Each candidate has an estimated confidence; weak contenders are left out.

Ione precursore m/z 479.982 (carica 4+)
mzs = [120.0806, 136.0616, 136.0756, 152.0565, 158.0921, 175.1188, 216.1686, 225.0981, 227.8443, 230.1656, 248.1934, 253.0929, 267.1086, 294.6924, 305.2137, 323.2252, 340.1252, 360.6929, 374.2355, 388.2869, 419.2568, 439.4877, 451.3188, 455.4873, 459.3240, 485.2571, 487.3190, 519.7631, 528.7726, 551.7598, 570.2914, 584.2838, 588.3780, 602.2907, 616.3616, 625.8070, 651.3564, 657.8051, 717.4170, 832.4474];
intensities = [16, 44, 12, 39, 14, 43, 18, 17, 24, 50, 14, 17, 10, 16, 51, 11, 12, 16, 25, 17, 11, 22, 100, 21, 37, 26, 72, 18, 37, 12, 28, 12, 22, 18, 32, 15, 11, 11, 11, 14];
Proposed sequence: [+304.2071]-S[+79.9663]LEM[+15.9949]SHDEHK[+304.2071] [confident, 99%]
PTMs: a TMTpro tag on the N-terminus, phosphorylation on S1, oxidation on M4 and a TMTpro tag on K10 | Elemental formula: C65[13C]14H128N17[15N]4O29PS | Cleavages seen: 7 of 9
Interpreted peaks:
| m/z | ion |
|---|---|
| 225.10 | int. SH |
| 253.09 | int. HD |
| 267.11 | int. EH |
| 294.69 | y_2 2+ |
| 305.21 | tag ion |
| 340.13 | int. SHD |
| 451.32 | y_1 |
| 455.49 | prec-H3PO4 4+ |
| 485.26 | y_5 2+ |
| 487.32 | b_2-H3PO4 |
| 519.76 | y_6-H2O 2+ |
| 528.77 | y_6 2+ |
| 551.76 | b_7-H3PO4 2+ |
| 570.29 | y_7-CH4SO 2+ |
| 588.38 | y_2 |
| 602.29 | y_7 2+ |
| 616.36 | b_3-H3PO4 |
| 657.81 | y_8-H2O 2+ |
| 717.42 | y_3 |
| 832.45 | y_4 |

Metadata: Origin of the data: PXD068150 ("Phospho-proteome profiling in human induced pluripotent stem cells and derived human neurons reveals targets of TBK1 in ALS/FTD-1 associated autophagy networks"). The sample was obtained from Homo sapiens. Experimental condition: method: TMTpro 18-plex, Orbitrap HCD MS2. Cleaved with trypsin. The peptide ions were fragmented by HCD.